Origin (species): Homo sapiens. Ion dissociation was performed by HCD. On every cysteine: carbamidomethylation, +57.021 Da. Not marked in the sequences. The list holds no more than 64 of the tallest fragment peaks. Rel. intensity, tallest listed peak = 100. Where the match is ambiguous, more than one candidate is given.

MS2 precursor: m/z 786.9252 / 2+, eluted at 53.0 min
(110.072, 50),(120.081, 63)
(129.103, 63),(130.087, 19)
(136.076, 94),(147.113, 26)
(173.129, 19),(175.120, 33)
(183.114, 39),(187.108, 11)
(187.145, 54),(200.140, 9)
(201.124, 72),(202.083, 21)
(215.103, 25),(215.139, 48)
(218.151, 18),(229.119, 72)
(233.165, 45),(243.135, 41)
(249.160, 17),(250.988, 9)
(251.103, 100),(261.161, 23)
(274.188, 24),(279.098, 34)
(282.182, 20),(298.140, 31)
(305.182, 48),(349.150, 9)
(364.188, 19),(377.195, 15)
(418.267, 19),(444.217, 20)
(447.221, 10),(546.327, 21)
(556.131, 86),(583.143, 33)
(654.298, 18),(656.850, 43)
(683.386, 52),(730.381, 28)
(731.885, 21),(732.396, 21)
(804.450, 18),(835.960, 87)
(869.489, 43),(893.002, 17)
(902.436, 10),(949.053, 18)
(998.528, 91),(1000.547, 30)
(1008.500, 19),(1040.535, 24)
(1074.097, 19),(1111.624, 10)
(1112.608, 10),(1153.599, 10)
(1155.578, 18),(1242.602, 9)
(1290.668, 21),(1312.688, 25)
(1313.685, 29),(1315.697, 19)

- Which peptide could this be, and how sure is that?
  1. LFSNIESVHQISAK (confidence 0.99)

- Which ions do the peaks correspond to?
  H immonium	110.072
F immonium	120.081
y1-H2O	129.103
y1-NH3	130.087
y1	147.113
y2-H2O	200.140
y2-NH3	201.124
y2	218.151
a2	233.165
b2	261.161
y3	305.182
int(FSN)	349.150
y4	418.267
y5	546.327
y12++	656.850
y6	683.386
y13++	730.381
y8	869.489
y9	998.528
y10	1111.624
b10	1155.578
y12	1312.688
y12 M+1	1313.685

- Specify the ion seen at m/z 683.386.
  m/z 683.386 represents y6, namely the last 6 residues (HQISAK), charge 1+.